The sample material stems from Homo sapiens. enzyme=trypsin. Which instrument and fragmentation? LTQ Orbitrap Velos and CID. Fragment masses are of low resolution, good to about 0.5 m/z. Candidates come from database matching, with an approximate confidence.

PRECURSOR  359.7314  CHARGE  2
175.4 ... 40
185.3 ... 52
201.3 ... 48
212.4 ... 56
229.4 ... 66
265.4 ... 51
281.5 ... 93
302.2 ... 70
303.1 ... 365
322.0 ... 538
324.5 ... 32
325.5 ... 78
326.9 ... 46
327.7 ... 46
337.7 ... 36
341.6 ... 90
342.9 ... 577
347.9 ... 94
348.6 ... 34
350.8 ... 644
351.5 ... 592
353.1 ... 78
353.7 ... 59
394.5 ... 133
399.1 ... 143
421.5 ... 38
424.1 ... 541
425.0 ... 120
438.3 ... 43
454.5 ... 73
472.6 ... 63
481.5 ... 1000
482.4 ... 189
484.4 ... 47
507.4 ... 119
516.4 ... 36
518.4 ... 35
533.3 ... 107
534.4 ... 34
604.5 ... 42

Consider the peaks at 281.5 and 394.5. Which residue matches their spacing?
The gap equals 113.0 and corresponds to leucine or isoleucine (L/I), which has a residue mass of 113.1.

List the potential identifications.
NPLIAGK[Label:13C(6)]
Posterior probability: 90%
Alternatives: none

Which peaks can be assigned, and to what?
{"212.4": "b2", "281.5": "y3", "303.1": "y6^2+", "325.5": "b3", "350.8": "parent-H2O^2+", "394.5": "y4", "421.5": "b4-NH3", "507.4": "y5", "604.5": "y6"}

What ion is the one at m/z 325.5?
The ion observed at m/z 325.5 is b3. It represents the first 3 residues (NPL), charge 1+.

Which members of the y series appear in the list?
y3, y4, y5 and y6.

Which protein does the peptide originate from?
Small nuclear ribonucleoprotein Sm D2 (SNRPD2, P62316), residues 112 to 118.

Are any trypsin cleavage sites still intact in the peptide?
No.